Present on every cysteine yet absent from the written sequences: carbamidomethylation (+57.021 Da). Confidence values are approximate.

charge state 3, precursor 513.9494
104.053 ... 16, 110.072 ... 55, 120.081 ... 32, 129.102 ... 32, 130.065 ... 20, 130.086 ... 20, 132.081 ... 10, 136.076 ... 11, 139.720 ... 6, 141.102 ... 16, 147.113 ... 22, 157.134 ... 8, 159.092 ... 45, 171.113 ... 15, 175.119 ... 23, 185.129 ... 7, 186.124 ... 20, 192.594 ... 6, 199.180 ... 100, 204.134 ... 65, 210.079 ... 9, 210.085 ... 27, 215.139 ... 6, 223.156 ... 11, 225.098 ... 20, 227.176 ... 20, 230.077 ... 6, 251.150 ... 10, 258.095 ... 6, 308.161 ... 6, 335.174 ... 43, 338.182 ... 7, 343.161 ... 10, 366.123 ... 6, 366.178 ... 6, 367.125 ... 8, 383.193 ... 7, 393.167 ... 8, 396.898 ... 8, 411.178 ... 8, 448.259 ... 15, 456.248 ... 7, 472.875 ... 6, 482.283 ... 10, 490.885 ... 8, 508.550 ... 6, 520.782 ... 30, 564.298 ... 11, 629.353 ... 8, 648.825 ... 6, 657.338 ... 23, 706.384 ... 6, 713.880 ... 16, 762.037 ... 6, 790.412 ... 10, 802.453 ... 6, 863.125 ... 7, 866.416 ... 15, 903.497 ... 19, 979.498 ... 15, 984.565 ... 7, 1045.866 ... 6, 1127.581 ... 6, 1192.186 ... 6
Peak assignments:
104.053 immonium M
110.072 immonium H
129.102 y1-H2O
130.086 y1-NH3
147.113 y1
159.092 immonium W
186.124 y2-H2O
199.180 a2
204.134 y2
223.156 int(HL-CO)
225.098 int(SH)
227.176 b2
230.077 int(DN)
251.150 int(HL)
335.174 y3
338.182 int(SHL)
343.161 int(LDN)
366.178 int(HLD)
393.167 int(WSH-H2O)
411.178 int(WSH)
448.259 y4
456.248 int(LDNL)
520.782 y9++
564.298 y10++
648.825 y11-NH3++
657.338 y11++
713.880 y12++
790.412 y7
903.497 y8
979.498 b8
1127.581 y10
Assignment: LLWSHLDNLLMGK [99%]
Chemical formula: C71H114N18O18S | Calculated monoisotopic mass: 1538.8279 Da | Matched intensity: 67% | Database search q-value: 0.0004

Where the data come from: Digestion was done with trypsin. What were the spectra measured on? Q Exactive.